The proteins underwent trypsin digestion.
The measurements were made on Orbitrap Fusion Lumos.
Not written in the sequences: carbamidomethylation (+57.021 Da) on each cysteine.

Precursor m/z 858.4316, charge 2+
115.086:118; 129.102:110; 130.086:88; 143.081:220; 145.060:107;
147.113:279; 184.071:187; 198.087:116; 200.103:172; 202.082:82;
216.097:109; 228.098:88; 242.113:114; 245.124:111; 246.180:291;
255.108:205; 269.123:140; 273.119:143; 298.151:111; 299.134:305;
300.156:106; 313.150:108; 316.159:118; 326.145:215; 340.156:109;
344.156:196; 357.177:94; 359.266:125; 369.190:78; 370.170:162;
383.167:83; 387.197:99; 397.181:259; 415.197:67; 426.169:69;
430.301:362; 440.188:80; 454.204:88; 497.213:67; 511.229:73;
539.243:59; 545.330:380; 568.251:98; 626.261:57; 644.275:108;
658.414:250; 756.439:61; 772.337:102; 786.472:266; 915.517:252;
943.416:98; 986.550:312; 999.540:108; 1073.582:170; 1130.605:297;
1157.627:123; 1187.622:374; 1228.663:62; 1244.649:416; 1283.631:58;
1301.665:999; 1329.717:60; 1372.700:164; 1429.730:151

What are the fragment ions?
y1 147.113 | y2 246.180 | y3 359.266 | y4 430.301 | y5 545.330 | y6 658.414 | y7 786.472 | y8 915.517 | y9 986.550 | y10 1073.582 | y11 1130.605 | y12 1187.622 | y13 1244.649 | y14 1301.665 | y15 1372.700 | y16 1429.730 | b2 143.081 | b3 200.103 | b5 344.156 | b6 415.197 | y1-H2O 129.102 | y1-NH3 130.086 | b4-H2O 269.123 | b5-H2O 326.145 | b6-H2O 397.181 | b7-H2O 454.204 | b8-H2O 511.229 | b9-H2O 568.251 | a2 115.086 | a5 316.159 | a6 387.197 | GS internal 145.060 | GSG-H2O internal 184.071 | AGS-H2O internal 198.087 | GSG internal 202.082 | AGS internal 216.097 | AGSG internal 273.119 | LDA internal 300.156 | QLD internal 357.177

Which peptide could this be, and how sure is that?
AAGSGAGGGGSAEQLDALVK
Chance of being right: 99%

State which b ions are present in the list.
b2, b3, b5 and b6.

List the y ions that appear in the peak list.
y1, y2, y3, y4, y5, y6, y7, y8, y9, y10, y11, y12, y13, y14, y15 and y16.